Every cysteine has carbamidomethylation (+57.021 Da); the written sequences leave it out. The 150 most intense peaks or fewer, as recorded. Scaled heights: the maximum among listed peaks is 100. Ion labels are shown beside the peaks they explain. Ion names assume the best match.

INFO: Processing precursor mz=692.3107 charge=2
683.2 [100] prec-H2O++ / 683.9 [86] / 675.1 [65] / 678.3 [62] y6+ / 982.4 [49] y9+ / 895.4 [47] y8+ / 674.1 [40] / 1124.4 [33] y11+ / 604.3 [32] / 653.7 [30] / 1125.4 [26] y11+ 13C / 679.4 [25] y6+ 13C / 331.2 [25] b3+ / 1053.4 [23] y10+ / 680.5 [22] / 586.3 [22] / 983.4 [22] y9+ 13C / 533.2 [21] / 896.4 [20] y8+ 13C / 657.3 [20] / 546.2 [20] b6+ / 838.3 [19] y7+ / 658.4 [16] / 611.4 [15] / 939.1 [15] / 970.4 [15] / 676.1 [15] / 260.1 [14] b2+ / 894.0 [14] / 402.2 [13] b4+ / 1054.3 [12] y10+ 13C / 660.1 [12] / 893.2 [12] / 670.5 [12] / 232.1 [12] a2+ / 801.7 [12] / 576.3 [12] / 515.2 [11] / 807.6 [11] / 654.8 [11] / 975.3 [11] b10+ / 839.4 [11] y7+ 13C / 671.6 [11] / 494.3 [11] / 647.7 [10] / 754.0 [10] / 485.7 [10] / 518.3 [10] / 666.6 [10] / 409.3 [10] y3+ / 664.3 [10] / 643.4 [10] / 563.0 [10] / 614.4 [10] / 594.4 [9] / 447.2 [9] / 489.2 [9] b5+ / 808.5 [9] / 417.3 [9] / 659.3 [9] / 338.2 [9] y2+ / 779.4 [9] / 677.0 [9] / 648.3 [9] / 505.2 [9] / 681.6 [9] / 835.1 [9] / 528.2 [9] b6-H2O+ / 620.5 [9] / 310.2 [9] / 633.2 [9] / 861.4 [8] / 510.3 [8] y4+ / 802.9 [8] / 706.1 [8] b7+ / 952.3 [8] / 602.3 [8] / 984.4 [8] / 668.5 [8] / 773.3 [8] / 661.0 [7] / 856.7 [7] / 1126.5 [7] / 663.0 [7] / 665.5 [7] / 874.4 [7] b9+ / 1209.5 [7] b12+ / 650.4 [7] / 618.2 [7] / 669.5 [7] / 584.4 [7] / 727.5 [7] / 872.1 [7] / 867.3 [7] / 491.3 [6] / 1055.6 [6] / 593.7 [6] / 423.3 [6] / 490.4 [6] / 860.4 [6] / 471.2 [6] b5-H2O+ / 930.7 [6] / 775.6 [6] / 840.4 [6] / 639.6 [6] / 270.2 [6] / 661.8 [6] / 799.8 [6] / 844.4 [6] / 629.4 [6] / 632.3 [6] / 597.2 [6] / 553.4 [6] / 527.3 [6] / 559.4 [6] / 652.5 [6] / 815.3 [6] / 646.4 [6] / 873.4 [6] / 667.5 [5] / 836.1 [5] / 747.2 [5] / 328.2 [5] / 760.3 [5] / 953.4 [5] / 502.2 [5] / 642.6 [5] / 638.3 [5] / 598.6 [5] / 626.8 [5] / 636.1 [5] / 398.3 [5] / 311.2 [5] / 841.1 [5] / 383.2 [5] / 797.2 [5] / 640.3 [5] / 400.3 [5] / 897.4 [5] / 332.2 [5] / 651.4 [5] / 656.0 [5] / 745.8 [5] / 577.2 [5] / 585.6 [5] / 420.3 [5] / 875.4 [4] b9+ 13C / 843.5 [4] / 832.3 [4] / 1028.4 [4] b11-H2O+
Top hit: CVAASGCPATAYR (confidence 99%)
PTMs: only the fixed ones
Formula: C56H90N18O19S2
Calculated mass: 1382.6071 Da
Observed mass: 1382.607 Da
Order taken from the database: C1-V2, P8-A9

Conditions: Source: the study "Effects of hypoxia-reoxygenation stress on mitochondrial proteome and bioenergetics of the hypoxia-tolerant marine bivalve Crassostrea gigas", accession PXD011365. The sample was sourced from Magallana gigas. The sample: material: gill mitochondria; extract: phosphoprotein-enriched mitochondrial proteins. The peptides result from digestion with trypsin. MS2 resolution: low (0.5 m/z tolerance).